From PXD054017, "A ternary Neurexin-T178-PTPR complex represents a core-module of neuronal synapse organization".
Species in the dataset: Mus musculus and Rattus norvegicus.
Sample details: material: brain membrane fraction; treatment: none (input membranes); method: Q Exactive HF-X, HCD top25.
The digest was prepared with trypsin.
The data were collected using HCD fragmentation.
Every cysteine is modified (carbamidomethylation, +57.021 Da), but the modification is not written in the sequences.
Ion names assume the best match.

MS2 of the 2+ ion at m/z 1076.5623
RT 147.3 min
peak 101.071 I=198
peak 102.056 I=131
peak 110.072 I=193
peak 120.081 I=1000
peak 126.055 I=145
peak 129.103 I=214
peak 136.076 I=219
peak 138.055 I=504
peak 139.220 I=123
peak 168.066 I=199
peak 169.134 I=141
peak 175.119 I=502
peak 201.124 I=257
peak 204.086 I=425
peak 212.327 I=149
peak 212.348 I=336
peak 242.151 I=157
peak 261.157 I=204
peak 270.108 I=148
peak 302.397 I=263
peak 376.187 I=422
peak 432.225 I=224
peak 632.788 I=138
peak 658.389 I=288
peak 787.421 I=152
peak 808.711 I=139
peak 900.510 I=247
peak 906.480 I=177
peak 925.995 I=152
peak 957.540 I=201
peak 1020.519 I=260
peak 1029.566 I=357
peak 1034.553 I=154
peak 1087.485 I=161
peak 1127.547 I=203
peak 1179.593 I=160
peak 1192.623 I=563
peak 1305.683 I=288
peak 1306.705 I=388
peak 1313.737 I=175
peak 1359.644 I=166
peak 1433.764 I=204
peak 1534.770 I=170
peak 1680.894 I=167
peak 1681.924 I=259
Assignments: 175.12 y1 +R; 432.23 y4 +AAD; 658.39 y6 +IL; 787.42 y7 +E; 900.51 y8 +L; 1029.57 y9 +E; 1192.62 y10 +Y; 1305.68 y11 +L; 1433.76 y12 +Q; 1534.77 y13 +T; 376.19 b3 +LDF; 201.12 a2; 242.15 int. QL; 261.16 int. FL; 101.07 Imm-Q; 102.06 Imm-E; 120.08 Imm-F; 136.08 Imm-Y; 1306.71 y11+i
Peptide: LDFLETQLYELEILAADR - near certain, 99%
Modified residues: none
Molecular formula: C98H154N22O32
Calculated monoisotopic mass: 2151.1100 Da
Precursor error: +0.0 ppm
Share of listed intensity explained: 53%
Cleavages seen: 11 of 17
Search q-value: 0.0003
Source protein: FAT atypical cadherin 1 (Fat1, A0A1L1SQU7)
Location: 211-228
Protein's organism: Mus musculus
Neutral mass: 2151.110 Da